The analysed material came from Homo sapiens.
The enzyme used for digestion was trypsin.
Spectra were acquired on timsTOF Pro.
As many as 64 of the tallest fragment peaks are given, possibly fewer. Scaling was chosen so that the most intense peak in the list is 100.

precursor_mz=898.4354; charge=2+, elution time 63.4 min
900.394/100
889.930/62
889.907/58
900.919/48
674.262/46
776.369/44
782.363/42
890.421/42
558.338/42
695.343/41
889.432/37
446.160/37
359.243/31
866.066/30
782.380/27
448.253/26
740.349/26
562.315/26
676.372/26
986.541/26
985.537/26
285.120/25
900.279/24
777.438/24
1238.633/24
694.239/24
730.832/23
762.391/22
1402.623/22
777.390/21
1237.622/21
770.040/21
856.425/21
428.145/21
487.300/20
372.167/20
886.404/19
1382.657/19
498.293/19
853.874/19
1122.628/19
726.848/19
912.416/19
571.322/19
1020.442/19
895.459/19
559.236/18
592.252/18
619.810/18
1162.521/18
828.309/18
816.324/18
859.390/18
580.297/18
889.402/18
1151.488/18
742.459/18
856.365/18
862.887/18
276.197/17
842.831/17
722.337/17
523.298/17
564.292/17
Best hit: TGDGDIDHDQALAQAIR
Chance of being right: 99%
Modifications: none | Elemental formula: C73H118N24O29 | Theoretical neutral mass: 1794.8497 Da | Backbone bonds with an ion: 8 of 16 | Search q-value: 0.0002 | From protein: Band 4.1-like protein 2 (EPB41L2, O43491) | Taxon: Homo sapiens | Cleavage: one end was not made by the enzyme | Residues whose order the peaks leave open: T1-D5, D9-Q10, A11-L12, A15-R17
Marked peaks: 359.24 is y3 +AIR; 487.30 is y4 +Q; 558.34 is y5 +A; 742.46 is y7 +AL; 985.54 is y9 +DQ; 1237.62 is y11 +DH; 446.16 is b5; 559.24 is b6 +I; 674.26 is b7 +D; 428.15 is b5-H2O; 889.43 is parent-H2O++; 889.91 is parent-NH3++; 889.93 is parent-H2O++ 13C; 986.54 is y9 13C; 1238.63 is y11 13C